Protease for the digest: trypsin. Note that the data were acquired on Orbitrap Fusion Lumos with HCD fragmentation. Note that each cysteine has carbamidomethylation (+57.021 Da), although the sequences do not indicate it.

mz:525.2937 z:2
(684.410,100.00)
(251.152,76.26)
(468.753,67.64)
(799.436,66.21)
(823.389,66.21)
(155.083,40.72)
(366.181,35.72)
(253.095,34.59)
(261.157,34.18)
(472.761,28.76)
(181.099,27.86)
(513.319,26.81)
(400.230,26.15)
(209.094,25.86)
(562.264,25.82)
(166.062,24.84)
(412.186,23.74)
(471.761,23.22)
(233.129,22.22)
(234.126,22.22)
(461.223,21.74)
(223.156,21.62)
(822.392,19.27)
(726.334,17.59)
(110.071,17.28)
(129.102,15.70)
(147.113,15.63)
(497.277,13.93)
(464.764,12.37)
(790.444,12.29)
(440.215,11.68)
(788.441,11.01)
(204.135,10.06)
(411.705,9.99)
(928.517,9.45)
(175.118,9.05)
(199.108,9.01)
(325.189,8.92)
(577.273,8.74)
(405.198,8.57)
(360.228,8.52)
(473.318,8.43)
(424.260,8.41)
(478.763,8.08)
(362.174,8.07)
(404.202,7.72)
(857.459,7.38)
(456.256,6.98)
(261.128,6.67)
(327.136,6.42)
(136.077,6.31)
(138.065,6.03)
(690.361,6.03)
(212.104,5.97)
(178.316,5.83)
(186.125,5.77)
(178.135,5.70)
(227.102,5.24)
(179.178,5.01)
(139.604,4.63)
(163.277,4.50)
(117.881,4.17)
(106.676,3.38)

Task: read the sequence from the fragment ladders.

The precursor, m/z 525.2937 with charge state 2+, has neutral mass 1048.573 Da.

The y series is read from the C-terminus and starts from water plus a proton (19.018):
y1 147.113: +128.095 = K
y2 204.135: +57.022 = G
y3 261.157: +57.022 = G
y4 360.228: +99.071 = V
y5 473.318: +113.090 = L/I
y7 684.410: +211.092 = possibly N + P
y8 799.436: +115.026 = D
From the last y ion to the intact peptide (MH+): 250.14 = possibly H + L/I

b ladder as read from the N-terminus, with a proton (1.007) as the base:
b2 251.152: +250.145 = possibly H + L/I
b3 366.181: +115.029 = D
b5 577.273: +211.092 = possibly N + P
b6 690.361: +113.088 = L/I

Reading, N- to C-terminus: {250.145}D{211.092}LVGGK (unresolved stretches are given as masses). I and L are not distinguished.

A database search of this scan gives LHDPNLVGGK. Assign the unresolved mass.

250.145 Da is LH, whose residues add up to 250.143.
211.092 Da is PN, whose residues add up to 211.096.
The peptide's calculated mass is 1048.567 Da.

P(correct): 99%
Peak annotations: 110.071 [Imm-H], 129.102 [y1-H2O], 147.113 [y1], 186.125 [y2-H2O], 204.135 [y2], 223.156 [a2], 251.152 [b2], 261.157 [y3], 325.189 [PNL internal], 360.228 [y4], 366.181 [b3], 424.260 [PNLV internal], 440.215 [DPNL internal], 468.753 [y9^2], 473.318 [y5], 577.273 [b5], 684.410 [y7], 690.361 [b6], 799.436 [y8]